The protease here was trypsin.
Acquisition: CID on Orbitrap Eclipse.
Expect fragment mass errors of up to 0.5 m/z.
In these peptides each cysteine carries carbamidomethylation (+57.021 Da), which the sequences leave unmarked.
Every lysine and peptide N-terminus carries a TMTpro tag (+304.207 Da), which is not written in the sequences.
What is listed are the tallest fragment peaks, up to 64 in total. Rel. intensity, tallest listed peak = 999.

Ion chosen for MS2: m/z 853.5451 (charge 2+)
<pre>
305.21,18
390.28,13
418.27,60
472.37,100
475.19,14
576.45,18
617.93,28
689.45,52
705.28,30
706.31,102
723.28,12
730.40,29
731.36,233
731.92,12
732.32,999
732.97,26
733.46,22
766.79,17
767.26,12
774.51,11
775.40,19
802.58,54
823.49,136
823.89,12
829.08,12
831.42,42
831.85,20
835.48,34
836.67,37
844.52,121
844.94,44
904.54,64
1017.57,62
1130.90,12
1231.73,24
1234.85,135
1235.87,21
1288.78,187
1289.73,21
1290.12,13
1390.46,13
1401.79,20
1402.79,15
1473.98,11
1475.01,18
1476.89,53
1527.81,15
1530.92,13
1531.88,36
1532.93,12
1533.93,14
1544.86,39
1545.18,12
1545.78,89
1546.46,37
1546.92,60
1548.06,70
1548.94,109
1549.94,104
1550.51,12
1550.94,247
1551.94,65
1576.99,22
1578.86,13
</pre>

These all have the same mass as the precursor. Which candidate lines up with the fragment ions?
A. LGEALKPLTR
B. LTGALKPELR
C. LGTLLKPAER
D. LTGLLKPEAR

Option C. How many b and y ions match? 6 for A, 7 for B, 16 for C and 14 for D.

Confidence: 99%
Labelled peaks: 418.27: b1+, 472.37: y4+, 617.93: b6++, 689.45: b4+, 802.58: b5+, 844.52: parent-H2O++, 904.54: y5+, 1017.57: y6+, 1231.73: y8+, 1234.85: b6+, 1235.87: b6+ isotope, 1288.78: y9+, 1289.73: y9+ isotope, 1531.88: b9+, 1532.93: b9+ isotope